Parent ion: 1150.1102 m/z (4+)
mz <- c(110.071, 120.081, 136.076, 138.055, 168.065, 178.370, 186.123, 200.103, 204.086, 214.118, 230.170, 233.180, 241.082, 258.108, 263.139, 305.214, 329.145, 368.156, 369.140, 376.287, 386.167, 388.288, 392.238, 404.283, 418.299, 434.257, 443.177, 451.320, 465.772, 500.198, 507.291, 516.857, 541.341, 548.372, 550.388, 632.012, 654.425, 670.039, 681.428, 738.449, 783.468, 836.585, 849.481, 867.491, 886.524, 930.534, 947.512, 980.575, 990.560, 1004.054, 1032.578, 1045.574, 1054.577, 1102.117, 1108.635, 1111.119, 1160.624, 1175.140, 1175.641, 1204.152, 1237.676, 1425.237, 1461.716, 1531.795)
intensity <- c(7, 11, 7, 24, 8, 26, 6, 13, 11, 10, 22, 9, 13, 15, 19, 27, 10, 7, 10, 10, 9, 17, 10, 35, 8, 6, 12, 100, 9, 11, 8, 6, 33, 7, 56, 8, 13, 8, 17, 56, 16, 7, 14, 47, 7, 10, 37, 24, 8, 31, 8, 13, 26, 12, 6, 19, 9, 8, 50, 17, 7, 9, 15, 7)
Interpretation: (tmtpro)-VHIEFTEGEDK(tmtpro)ITLEGPTEDVNVAQEQIEGMVK(tmtpro), probability 0.99
Calculated mass: 4596.4091 Da | Matched intensity: 77% | Backbone bonds with an ion: 23 of 32 | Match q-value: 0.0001 | Source protein: Vigilin (Hdlbp, Q8VDJ3) | Position in protein: 397-429 | Species: Mus musculus | Neutral mass: 4596.412 Da
Marked peaks:
immonium H	110.07
immonium F	120.08
internal VN-CO	186.12
internal AQ	200.10
internal VN	214.12
internal QE	258.11
tag ion	305.21
internal DVN	329.15
internal QEQ-H2O	368.16
a1	376.29
internal QEQ	386.17
b4(2+)	392.24
b1	404.28
internal PTED	443.18
y1	451.32
b5(2+)	465.77
b6-H2O(2+)	507.29
b2	541.34
y2	550.39
b11(3+)	632.01
b3	654.43
y3	681.43
y4	738.45
b4	783.47
y5-H2O	849.48
y5	867.49
b5	930.53
b11(2+)	947.51
y6	980.58
b12(2+)	1004.05
b13-H2O(2+)	1045.57
b13(2+)	1054.58
b14-H2O(2+)	1102.12
y7	1108.64
b14(2+)	1111.12
b7	1160.62
b15(2+)	1175.64
b16(2+)	1204.15
y8	1237.68
b20(2+)	1425.24
b10	1461.72
b22(2+)	1531.80

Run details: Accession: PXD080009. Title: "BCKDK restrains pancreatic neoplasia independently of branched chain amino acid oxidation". Source organism: Mus musculus. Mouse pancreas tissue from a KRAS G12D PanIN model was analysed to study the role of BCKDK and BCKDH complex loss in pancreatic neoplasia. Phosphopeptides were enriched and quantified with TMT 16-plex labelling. The sample: material: pancreas tissue; extract: phosphopeptide enrichment (Fe-NTA). Enzymatic digestion was performed using trypsin. Instrument: Orbitrap Fusion Lumos, HCD.